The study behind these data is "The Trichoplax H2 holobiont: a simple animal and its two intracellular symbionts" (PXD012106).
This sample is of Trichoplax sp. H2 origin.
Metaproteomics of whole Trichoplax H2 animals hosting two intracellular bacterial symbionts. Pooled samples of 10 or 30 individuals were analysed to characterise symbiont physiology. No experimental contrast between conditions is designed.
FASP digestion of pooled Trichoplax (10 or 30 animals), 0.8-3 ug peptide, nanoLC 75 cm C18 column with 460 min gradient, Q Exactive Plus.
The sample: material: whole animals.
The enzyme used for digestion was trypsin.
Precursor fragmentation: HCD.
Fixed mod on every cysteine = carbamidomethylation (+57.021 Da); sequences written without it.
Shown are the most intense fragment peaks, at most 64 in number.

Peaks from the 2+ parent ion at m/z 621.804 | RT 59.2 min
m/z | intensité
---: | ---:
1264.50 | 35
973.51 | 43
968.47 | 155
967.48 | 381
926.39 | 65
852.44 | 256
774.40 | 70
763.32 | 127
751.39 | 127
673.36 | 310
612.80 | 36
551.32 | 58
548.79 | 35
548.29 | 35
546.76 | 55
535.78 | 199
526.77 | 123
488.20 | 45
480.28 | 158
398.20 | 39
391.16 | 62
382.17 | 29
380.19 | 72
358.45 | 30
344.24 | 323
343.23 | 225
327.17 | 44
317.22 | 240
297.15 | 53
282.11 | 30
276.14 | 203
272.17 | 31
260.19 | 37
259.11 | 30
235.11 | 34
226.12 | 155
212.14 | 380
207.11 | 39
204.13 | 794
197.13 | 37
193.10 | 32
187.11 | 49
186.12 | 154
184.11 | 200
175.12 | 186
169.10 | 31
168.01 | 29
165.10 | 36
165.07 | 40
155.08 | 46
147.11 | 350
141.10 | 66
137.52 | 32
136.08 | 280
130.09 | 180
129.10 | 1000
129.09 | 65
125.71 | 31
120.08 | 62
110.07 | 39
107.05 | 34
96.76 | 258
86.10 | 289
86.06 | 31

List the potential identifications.
M[+15.9949]KDTAEAYLGK (prob. 99%)

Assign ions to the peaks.
  129.10 y1-H2O
  204.13 y2
  967.48 y9
  212.14 b2-CH4SO
  147.11 y1
  86.10 immonium L/I
  136.08 immonium Y
  852.44 y8
  317.22 y3
  276.14 b2
  130.09 y1-NH3
  480.28 y4
  186.12 y2-H2O
  751.39 y7
  763.32 b7
  926.39 b8
  391.16 b3
  551.32 y5
  187.11 y2-NH3
  207.11 int(AY-CO)
  612.80 parent-H2O^2
  548.79 y10^2 iso1
  548.29 y10^2
  235.11 int(AY)
  259.11 b2-NH3
  382.17 b7^2

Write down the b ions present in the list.
b2, b3, b7 and b8.